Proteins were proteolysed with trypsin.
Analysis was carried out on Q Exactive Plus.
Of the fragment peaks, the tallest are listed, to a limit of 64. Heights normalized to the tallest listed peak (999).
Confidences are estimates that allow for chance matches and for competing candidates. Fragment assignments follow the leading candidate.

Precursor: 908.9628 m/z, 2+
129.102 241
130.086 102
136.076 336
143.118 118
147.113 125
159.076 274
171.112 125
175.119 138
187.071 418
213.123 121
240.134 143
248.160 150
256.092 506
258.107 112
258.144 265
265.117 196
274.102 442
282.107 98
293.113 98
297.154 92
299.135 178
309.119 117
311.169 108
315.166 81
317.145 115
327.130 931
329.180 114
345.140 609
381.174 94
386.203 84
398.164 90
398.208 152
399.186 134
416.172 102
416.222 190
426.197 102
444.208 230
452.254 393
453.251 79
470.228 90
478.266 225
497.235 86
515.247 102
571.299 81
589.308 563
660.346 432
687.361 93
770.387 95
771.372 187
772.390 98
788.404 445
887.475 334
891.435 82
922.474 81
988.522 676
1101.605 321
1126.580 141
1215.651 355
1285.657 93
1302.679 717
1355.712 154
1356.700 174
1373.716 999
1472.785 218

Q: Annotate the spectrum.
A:
147.113  y1 +K
248.160  y2 +T
452.254  y4 +GF
589.308  y5 +H
660.346  y6 +A
788.404  y7 +Q
887.475  y8 +V
988.522  y9 +T
1101.605  y10 +L
1215.651  y11 +N
1302.679  y12 +S
1373.716  y13 +A
687.361  y13^2
1472.785  y14 +V
187.071  b2 +GE
274.102  b3 +S
345.140  b4 +A
444.208  b5 +V
515.247  b6 +A
129.102  y1-H2O
130.086  y1-NH3
571.299  y5-H2O
770.387  y7-H2O
771.372  y7-NH3
1285.657  y12-NH3
1355.712  y13-H2O
1356.700  y13-NH3
256.092  b3-H2O
327.130  b4-H2O
426.197  b5-H2O
497.235  b6-H2O
159.076  a2
317.145  a4
143.118  internal AV-CO
171.112  internal AV
240.134  internal SAV-H2O
258.144  internal SAV
297.154  internal SNL-H2O
311.169  internal NLT-H2O
315.166  internal SNL
329.180  internal NLT
386.203  internal ASNL

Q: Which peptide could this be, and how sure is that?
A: GESAVASNLTVQAHGFTK
Confidence: confident

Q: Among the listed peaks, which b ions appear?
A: b2, b3, b4, b5 and b6.